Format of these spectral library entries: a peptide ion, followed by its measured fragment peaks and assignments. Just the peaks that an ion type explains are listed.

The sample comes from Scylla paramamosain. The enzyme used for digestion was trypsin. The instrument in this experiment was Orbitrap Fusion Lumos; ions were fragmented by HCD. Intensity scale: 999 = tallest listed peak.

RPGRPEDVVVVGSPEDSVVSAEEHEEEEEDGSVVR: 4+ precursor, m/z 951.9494
110.0714 499 immonium H
157.1084 73 y1-18
175.1190 310 y1
199.1077 94 int(PE-28)
199.1441 80 int(VV)
227.1026 169 int(PE)
239.1140 69 int(EH-28)
249.0984 112 int(EH-18)
254.1612 144 b2
257.1609 78 y2-17
267.1089 174 int(EH)
342.1296 436 int(PED)
347.1933 72 b6(2+)
378.1409 96 int(EEH-18)
396.1519 99 int(EEH)
396.1927 88 b7-17(2+)
404.7068 654 b7(2+)
429.1616 183 int(SPED)
454.2404 166 b8(2+)
495.2609 80 b9-17(2+)
503.7746 315 b9(2+)
517.3090 999 y5
553.3090 354 b10(2+)
602.8432 182 b11(2+)
631.3539 245 b12(2+)
632.3339 162 y6
665.8644 244 b13-18(2+)
674.8699 422 b13(2+)
707.8071 74 y12(2+)
761.3787 177 y7
787.9176 120 b15(2+)
791.3788 167 b7-17
808.4056 110 b7
836.9243 135 b16-17(2+)
845.4312 594 b16(2+)
845.9324 736 b16(2+) isotope
879.9417 227 b17-18(2+)
888.9469 226 b17(2+)
889.4487 274 b17(2+) isotope
890.4167 176 y8
938.4826 80 b18(2+)
938.9826 114 b18(2+) isotope
989.5164 124 b9-17
1019.4640 226 y9
1088.5842 88 b10-17
1130.4957 94 y10-18
1148.5071 341 y10
1259.5394 119 y11-18
1277.5494 378 y11
1331.7158 68 b13-17
1414.6100 183 y12
1543.6508 85 y13
1830.7626 102 y16
ID confidence: secure

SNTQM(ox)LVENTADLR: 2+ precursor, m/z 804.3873
101.0710 75 immonium Q
112.0870 53 immonium R-17
158.0924 106 y1-17
175.1189 440 y1
198.0873 55 int(NT-18)
201.1232 73 int(VE-28)
202.0820 175 b2
212.1029 94 int(TQ-18)
216.0975 87 int(NT)
229.1182 68 int(VE)
230.1135 97 int(TQ)
244.0928 60 int(EN)
271.1762 76 y2-17
285.1190 105 b3-18
288.2029 999 y2
303.1295 80 b3
377.1479 44 int(TQM(ox))
403.2302 49 y3
575.3147 62 y5
689.3570 191 y6
800.3872 67 y7-18
818.3992 343 y7
917.4674 360 y8
1030.5518 268 y9
1113.5892 287 y10-64
1241.6475 61 y11-64
ID confidence: secure

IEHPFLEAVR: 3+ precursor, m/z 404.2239
102.0550 99 immonium E
110.0714 999 immonium H
112.0871 64 immonium R-17
120.0809 452 immonium F
143.1179 130 int(AV-28)
158.0924 200 y1-17
171.1128 64 int(AV)
175.1189 835 y1
215.1391 173 a2
217.1335 230 int(PF-28)
235.1190 142 int(HP)
239.1139 90 int(EH-28)
243.1340 79 b2
245.1285 169 int(PF)
249.0983 287 int(EH-18)
257.1607 115 y2-17
267.1089 357 int(EH)
274.1874 107 y2
328.1981 55 y3-17
345.2245 376 y3
358.2121 79 int(PFL)
362.1822 165 b3-18
380.1929 330 b3
456.2562 115 y4-18
474.2667 313 y4
587.3508 175 y5
734.4191 145 y6
831.4717 451 y7
ID confidence: secure

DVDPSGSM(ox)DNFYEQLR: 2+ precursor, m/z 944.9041
120.0808 159 immonium F
136.0757 201 immonium Y
157.0971 244 int(PS-28)
158.0923 165 y1-17
167.0815 122 int(PS-18)
175.1189 656 y1
185.0920 361 int(PS)
187.1076 999 a2
213.0869 145 int(DP)
215.1025 224 b2
224.1030 150 int(PSG-18)
230.0771 89 int(DN)
242.1136 120 int(PSG)
271.1765 112 y2-17
282.1085 111 int(DPS-18)
288.2032 207 y2
293.1137 81 int(YE)
300.1191 69 int(DPS)
329.1456 73 int(PSGS)
330.1296 88 b3
399.2351 111 y3-17
416.2614 362 y3
421.1718 87 int(YEQ)
545.3038 301 y4
708.3668 410 y5
855.4351 287 y6
952.4525 81 y7-17
953.4545 95 y7-17 isotope
969.4780 536 y7
1084.5051 223 y8
1167.5432 123 y9-64
1254.5718 101 y10-64
1311.5963 210 y11-64
1398.6285 178 y12-64
1495.6804 73 y13-64
ID confidence: secure

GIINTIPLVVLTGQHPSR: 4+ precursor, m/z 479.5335
110.0713 310 immonium H
143.1178 731 a2
171.1128 147 b2
171.1491 230 int(VV-28)
175.1188 214 y1
183.1490 597 int(IP-28)
185.1647 285 int(LV-28)
187.1439 142 int(TI-28)
188.1028 70 int(NT-28)
197.1283 63 int(TI-18)
198.0872 155 int(NT-18)
199.1439 165 int(VV)
211.1440 665 int(IP)
213.1596 213 int(LV)
215.1388 92 int(TI)
216.0977 215 int(NT)
228.1342 216 int(IN)
235.1187 67 int(HP)
248.6348 112 y4(2+)
284.1967 79 b3
310.2123 401 int(PLV)
311.1712 333 int(INT-18)
312.2278 71 int(LVV)
329.1815 195 int(INT)
341.1750 101 y6(2+)
342.1768 105 y3-17
359.2034 708 y3
382.6934 69 y7-18(2+)
391.6988 280 y7(2+)
409.2805 132 int(PLVV)
424.1940 80 int(TGQH)
439.2358 61 y8-18(2+)
448.2403 215 y8(2+)
481.2763 136 b5-18
482.2586 56 b5-17
496.2621 383 y4
497.7732 103 y9(2+)
499.2867 193 b5
594.3608 79 b6-18
624.3201 96 y5
681.3417 567 y6
765.3622 79 y7-17
782.3893 999 y7
895.4732 783 y8
994.5416 506 y9
1093.6097 281 y10
1206.6932 54 y11
ID confidence: secure

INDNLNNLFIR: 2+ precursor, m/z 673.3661
120.0809 999 immonium F
158.0924 161 y1-17
175.1190 819 y1
200.1394 206 a2
211.1078 115 b2-17
228.1344 239 b2
271.1765 97 y2-17
288.2031 169 y2
342.1772 129 int(NLN)
343.1612 90 b3
435.2713 223 y3
548.3553 122 y4
662.3984 173 y5
759.4139 89 y6-17
776.4408 448 y6
889.5255 229 y7
1003.5699 308 y8
1118.6021 313 y9
1232.6399 209 y10
ID confidence: secure